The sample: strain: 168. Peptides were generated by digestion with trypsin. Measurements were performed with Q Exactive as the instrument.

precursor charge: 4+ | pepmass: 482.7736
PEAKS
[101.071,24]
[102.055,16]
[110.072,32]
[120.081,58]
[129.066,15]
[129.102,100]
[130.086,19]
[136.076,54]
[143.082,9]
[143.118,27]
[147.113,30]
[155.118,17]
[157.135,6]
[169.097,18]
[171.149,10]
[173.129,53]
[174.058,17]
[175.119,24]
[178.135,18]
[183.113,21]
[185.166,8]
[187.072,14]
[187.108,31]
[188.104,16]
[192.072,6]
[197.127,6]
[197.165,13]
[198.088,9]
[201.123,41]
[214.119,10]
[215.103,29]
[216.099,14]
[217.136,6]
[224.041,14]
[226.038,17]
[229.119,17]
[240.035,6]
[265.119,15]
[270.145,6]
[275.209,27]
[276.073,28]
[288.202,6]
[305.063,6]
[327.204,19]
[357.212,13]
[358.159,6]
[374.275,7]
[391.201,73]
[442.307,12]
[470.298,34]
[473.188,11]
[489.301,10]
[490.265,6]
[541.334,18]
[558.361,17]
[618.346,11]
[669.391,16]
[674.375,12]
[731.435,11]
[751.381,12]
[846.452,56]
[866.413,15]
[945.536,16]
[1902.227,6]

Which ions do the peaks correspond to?
147.113 y1 | 275.209 y2 | 374.275 y3 | 489.301 y4 | 618.346 y5 | 731.435 y6 | 846.452 y7 | 945.536 y8 | 357.212 b3 | 470.298 b4 | 541.334 b5 | 669.391 b6 | 129.102 y1-H2O | 130.086 y1-NH3 | 358.159 internal DIE | 473.188 internal DIED | 101.071 immonium Q | 102.055 immonium E

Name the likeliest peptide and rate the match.
#1 KVEIAQVNTVDIEDVKK [confident]

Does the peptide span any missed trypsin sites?
Cleavage did not occur after K1 and K16; the total is 2.